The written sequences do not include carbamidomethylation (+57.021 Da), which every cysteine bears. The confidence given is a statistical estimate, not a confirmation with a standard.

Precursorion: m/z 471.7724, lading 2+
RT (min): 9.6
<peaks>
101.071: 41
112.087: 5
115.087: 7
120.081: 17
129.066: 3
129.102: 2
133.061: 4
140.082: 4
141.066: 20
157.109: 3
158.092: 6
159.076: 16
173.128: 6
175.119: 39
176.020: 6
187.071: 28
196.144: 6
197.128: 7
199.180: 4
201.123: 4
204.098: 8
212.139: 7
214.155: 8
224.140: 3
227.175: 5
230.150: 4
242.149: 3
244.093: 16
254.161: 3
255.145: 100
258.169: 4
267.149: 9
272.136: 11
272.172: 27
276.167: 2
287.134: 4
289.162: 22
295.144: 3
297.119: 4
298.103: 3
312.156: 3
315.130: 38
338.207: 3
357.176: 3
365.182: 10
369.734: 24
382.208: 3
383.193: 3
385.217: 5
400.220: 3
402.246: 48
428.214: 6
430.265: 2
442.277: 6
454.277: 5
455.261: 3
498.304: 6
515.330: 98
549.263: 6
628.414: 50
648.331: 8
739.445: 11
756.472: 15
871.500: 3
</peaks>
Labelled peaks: 175.119 y1, 289.162 y2, 402.246 y3, 515.330 y4, 258.169 y4(2+), 628.414 y5, 756.472 y6, 871.500 y7, 187.071 b2, 315.130 b3, 428.214 b4, 157.109 y1-18, 158.092 y1-17, 272.136 y2-17, 385.217 y3-17, 498.304 y4-17, 739.445 y6-17, 297.119 b3-18, 298.103 b3-17, 159.076 a2, 287.134 a3, 400.220 a4, 199.180 internal-IL-28, 214.155 internal-QI-28, 227.175 internal-IL, 242.149 internal-QI, 244.093 internal-DQ, 357.176 internal-DQI, 101.071 Imm-Q, 112.087 Imm-R-17
Best hit: ADQILLNR
Confidence in the match: very high, 99%
Close rivals: none
Modifications: none
Monoisotopic mass: 941.5294 Da
Precursor mass error: +0.9 ppm
Share of listed intensity explained: 60%
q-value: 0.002
From protein: Glutamate dehydrogenase, mitochondrial (gluD, Q54KB7)
Position in protein: 369-376
Precursor neutral mass: 941.530 Da
Residues whose order the peaks leave open: none

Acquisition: The study covers Dictyostelium discoideum and Salmonella enterica subsp. enterica serovar Typhimurium str. 14028S. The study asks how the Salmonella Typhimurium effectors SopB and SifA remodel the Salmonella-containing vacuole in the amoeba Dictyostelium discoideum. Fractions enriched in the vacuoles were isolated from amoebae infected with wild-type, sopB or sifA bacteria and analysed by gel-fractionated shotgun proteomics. Sample conditions: fraction: gel slice 5. Protein cleavage by trypsin. Note that the data were acquired on Q Exactive with HCD fragmentation.